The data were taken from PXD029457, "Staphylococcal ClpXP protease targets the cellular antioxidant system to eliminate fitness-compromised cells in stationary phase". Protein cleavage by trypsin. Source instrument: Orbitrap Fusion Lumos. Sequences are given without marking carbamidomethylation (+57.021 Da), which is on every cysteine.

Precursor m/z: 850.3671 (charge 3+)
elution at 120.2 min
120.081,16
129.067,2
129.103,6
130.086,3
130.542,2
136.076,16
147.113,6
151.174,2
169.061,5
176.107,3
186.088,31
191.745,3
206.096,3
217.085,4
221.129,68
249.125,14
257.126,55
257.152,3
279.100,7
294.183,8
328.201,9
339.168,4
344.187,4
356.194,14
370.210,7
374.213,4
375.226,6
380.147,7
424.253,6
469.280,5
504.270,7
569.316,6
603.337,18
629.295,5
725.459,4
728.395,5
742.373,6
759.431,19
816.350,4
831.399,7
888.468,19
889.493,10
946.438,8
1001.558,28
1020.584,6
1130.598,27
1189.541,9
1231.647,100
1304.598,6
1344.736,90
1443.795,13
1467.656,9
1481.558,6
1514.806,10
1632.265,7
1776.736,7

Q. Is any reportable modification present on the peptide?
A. Modifications to report: none.

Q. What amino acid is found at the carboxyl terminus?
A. Lysine (K)

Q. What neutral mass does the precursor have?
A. 2548.079 Da; that is (m/z − 1.00728) times 3.

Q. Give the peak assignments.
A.
120.081	imm. F
129.103	y1-H2O
130.086	y1-NH3
136.076	imm. Y
147.113	y1
221.129	y3 2+
249.125	b2
294.183	y2
380.147	internal YDT
569.316	y4
831.399	y6
946.438	y7
1189.541	y9
1304.598	y10
1467.656	y11

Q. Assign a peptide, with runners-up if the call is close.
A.
* TFYDTFGSYYDDKDFDQFFK (firm)
Looks chimeric with: GQAVITEIEGVVEDIK [z=2] - b2 186.088, b3 257.126, b4 356.194, y3 375.226, b5 469.280, y4 504.270, y5 603.337, y7 759.431, y8 888.468, y9 1001.558, y10 1130.598, y11 1231.647, y12 1344.736, y13 1443.795